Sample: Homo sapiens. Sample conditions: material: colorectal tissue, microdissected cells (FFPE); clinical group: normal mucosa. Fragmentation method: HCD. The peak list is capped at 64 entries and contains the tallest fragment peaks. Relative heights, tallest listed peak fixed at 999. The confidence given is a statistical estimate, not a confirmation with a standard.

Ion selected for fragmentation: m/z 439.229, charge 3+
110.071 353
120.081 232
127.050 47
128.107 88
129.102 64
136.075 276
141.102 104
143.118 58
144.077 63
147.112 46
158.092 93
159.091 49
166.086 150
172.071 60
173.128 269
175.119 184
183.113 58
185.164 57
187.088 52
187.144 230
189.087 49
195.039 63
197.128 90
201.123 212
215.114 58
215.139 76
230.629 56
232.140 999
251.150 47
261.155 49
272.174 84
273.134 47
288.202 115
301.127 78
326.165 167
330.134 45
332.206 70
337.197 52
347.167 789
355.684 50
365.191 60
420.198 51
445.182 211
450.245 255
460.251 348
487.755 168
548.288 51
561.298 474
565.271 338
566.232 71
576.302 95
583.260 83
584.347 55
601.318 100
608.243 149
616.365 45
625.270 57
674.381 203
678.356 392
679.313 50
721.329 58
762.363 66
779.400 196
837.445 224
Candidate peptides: {"NGGIHYITLDGR": "99%"}
Molecular formula: C57H90N18O18; Monoisotopic mass: 1314.6680 Da; Explained intensity: 54%; Bonds covered: 10 of 11; From protein: IgGFc-binding protein (FCGBP, Q9Y6R7); Location: 4859-4870; Measured neutral mass: 1314.665 Da; Order not shown by the fragments: G3-I4
Labelled peaks:
110.071 353 imm(H)
120.081 232 n/a
127.050 47 n/a
128.107 88 n/a
129.102 64 n/a
136.075 276 imm(Y)
141.102 104 n/a
143.118 58 n/a
144.077 63 a2
147.112 46 n/a
158.092 93 y1-NH3
159.091 49 n/a
166.086 150 n/a
172.071 60 b2
173.128 269 n/a
175.119 184 y1
183.113 58 n/a
185.164 57 n/a
187.088 52 n/a
187.144 230 internal-IT-CO
189.087 49 n/a
195.039 63 n/a
197.128 90 internal-IT-H2O
201.123 212 n/a
215.114 58 y2-NH3
215.139 76 internal-IT
230.629 56 y4++
232.140 999 y2
251.150 47 internal-IH
261.155 49 n/a
272.174 84 n/a
273.134 47 internal-HY-CO
288.202 115 n/a
301.127 78 internal-HY
326.165 167 n/a
330.134 45 n/a
332.206 70 n/a
337.197 52 n/a
347.167 789 y3
355.684 50 n/a
365.191 60 internal-GGIH
420.198 51 n/a
445.182 211 n/a
450.245 255 n/a
460.251 348 y4
487.755 168 y8++
548.288 51 n/a
561.298 474 y5
565.271 338 n/a
566.232 71 n/a
576.302 95 n/a
583.260 83 n/a
584.347 55 n/a
601.318 100 y11++
608.243 149 n/a
616.365 45 n/a
625.270 57 b6-NH3
674.381 203 y6
678.356 392 n/a
679.313 50 n/a
721.329 58 n/a
762.363 66 n/a
779.400 196 n/a
837.445 224 y7